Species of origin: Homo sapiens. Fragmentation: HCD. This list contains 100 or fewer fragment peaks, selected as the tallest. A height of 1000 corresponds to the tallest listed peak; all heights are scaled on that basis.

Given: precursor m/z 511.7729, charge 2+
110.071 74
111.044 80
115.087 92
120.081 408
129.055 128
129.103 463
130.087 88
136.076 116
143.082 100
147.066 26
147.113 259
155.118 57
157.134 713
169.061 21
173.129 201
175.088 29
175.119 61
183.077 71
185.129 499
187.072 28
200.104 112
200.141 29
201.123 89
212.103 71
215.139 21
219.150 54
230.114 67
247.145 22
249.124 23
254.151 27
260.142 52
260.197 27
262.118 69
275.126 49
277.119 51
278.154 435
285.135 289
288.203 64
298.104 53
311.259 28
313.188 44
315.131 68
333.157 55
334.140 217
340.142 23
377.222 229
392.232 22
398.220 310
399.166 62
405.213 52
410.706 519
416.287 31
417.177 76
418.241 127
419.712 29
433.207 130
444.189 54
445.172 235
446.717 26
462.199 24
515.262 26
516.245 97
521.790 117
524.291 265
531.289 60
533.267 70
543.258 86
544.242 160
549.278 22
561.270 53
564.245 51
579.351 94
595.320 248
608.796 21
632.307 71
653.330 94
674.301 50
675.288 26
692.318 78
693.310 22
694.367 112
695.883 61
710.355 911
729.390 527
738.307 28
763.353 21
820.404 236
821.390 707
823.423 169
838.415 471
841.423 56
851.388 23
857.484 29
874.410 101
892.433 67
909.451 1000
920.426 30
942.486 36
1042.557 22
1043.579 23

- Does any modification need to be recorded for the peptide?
  None to report.

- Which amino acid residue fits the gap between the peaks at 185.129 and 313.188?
  The two peaks differ by 128.059; this matches glutamine (Q), residue mass 128.059.

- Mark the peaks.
  147.113 = y1 | 278.154 = y2 | 377.222 = y3 | 524.291 = y4 | 653.330 = y5 | 710.355 = y6 | 838.415 = y7 | 419.712 = y7(2+) | 909.451 = y8 | 185.129 = b2 | 313.188 = b3 | 129.103 = y1-H2O | 130.087 = y1-NH3 | 260.142 = y2-H2O | 820.404 = y7-H2O | 821.390 = y7-NH3 | 410.706 = y7-H2O(2+) | 892.433 = y8-NH3 | 446.717 = y8-NH3(2+) | 157.134 = a2 | 169.061 = internal GE-H2O | 187.072 = internal GE | 200.104 = internal AQ | 219.150 = internal FV-CO | 247.145 = internal FV | 249.124 = internal EF-CO | 277.119 = internal EF | 315.131 = internal QGE | 334.140 = internal GEF | 433.207 = internal GEFV | 462.199 = internal QGEF | 120.081 = imm(F)

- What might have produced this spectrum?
  IAQGEFVMK
Probability: 99%

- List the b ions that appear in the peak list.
  b2 and b3.